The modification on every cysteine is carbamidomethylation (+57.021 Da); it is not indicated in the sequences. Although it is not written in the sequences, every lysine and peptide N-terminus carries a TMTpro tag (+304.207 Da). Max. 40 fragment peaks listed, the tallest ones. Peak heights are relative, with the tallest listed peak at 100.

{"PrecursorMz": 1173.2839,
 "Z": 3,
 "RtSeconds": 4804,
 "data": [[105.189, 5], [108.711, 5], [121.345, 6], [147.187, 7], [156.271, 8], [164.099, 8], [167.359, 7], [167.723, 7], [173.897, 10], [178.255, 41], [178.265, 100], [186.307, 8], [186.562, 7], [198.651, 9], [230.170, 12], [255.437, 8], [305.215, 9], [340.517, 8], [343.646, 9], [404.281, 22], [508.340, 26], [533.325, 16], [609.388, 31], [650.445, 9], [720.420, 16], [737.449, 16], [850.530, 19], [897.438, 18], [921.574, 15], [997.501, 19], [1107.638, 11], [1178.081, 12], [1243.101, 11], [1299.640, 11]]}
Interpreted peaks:
305.215	tag ion
404.281	b1
508.340	y2
533.325	b2
609.388	y3
720.420	y4-NH3
737.449	y4
850.530	y5
897.438	b12++
921.574	y6
997.501	b14++
1178.081	b17++
Peptide call: VEPADRYPQCLCLSPTYELALQTGK
Estimated probability: 0.90
Modified residues: only the fixed ones | Elemental formula: C143[13C]14H251N35[15N]4O47S2 | Calculated mass: 3516.8242 Da | Precursor neutral mass: 3516.830 Da | Order taken from the database: P3-C12, L13-S14, P15-Y17, E18-L19, G24-K25

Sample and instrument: Sample source (organism): Mus musculus. Recorded for this sample: material: heart. Protease used: trypsin. Fragmentation was carried out by HCD, with Orbitrap Fusion Lumos as the instrument.